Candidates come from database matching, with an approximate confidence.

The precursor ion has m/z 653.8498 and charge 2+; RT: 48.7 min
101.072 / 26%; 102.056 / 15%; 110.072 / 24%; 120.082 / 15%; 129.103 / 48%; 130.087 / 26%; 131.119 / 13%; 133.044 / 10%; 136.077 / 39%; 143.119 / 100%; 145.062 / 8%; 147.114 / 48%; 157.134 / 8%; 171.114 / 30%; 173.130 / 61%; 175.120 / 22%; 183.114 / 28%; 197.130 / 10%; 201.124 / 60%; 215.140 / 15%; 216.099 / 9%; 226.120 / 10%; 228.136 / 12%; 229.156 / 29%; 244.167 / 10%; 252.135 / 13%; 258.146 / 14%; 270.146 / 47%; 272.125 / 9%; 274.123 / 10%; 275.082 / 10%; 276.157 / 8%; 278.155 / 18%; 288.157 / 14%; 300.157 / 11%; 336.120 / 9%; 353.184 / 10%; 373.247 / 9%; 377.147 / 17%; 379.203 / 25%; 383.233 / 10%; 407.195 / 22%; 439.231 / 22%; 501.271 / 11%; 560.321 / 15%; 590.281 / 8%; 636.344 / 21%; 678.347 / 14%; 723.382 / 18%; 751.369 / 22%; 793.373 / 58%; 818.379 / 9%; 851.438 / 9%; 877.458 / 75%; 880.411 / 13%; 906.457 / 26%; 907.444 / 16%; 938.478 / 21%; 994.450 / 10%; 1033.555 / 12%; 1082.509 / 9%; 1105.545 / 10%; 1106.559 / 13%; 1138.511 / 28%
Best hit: LSSLIN(+0.98)GSQGTTK (near certain)
Elemental formula: C54H95N15O22 | Theoretical neutral mass: 1305.6776 Da | Explained intensity: 35% | Bond coverage: 6 of 12 | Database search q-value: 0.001 | Protein match: Protein-serine/threonine kinase (PDK2, A0A1D8PTU9) | Organism: Candida albicans | Order not shown by the fragments: L1-S2, G7-T12
Interpreted peaks:
101.072 / 26% (imm(Q)); 102.056 / 15% (unassigned); 110.072 / 24% (unassigned); 120.082 / 15% (unassigned); 129.103 / 48% (y1-H2O); 130.087 / 26% (y1-NH3); 131.119 / 13% (unassigned); 133.044 / 10% (unassigned); 136.077 / 39% (unassigned); 143.119 / 100% (unassigned); 145.062 / 8% (unassigned); 147.114 / 48% (y1); 157.134 / 8% (unassigned); 171.114 / 30% (unassigned); 173.130 / 61% (a2); 175.120 / 22% (unassigned); 183.114 / 28% (b2-H2O); 197.130 / 10% (unassigned); 201.124 / 60% (b2); 215.140 / 15% (unassigned); 216.099 / 9% (unassigned); 226.120 / 10% (unassigned); 228.136 / 12% (unassigned); 229.156 / 29% (unassigned); 244.167 / 10% (unassigned); 252.135 / 13% (unassigned); 258.146 / 14% (unassigned); 270.146 / 47% (b3-H2O); 272.125 / 9% (unassigned); 274.123 / 10% (unassigned); 275.082 / 10% (unassigned); 276.157 / 8% (unassigned); 278.155 / 18% (unassigned); 288.157 / 14% (b3); 300.157 / 11% (unassigned); 336.120 / 9% (unassigned); 353.184 / 10% (unassigned); 373.247 / 9% (unassigned); 377.147 / 17% (unassigned); 379.203 / 25% (unassigned); 383.233 / 10% (b4-H2O); 407.195 / 22% (unassigned); 439.231 / 22% (unassigned); 501.271 / 11% (y10-H2O(2+)); 560.321 / 15% (unassigned); 590.281 / 8% (unassigned); 636.344 / 21% (unassigned); 678.347 / 14% (y7); 723.382 / 18% (unassigned); 751.369 / 22% (unassigned); 793.373 / 58% (y8); 818.379 / 9% (unassigned); 851.438 / 9% (unassigned); 877.458 / 75% (unassigned); 880.411 / 13% (unassigned); 906.457 / 26% (y9); 907.444 / 16% (unassigned); 938.478 / 21% (unassigned); 994.450 / 10% (unassigned); 1033.555 / 12% (unassigned); 1082.509 / 9% (unassigned); 1105.545 / 10% (unassigned); 1106.559 / 13% (unassigned); 1138.511 / 28% (unassigned)

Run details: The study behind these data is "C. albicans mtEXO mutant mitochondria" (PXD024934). Organism(s): Candida albicans. Experimental condition: material: isolated mitochondria; extract: FASP trypsin digest. Proteolysis: trypsin. Fragmentation: HCD; instrument: LTQ Orbitrap Elite.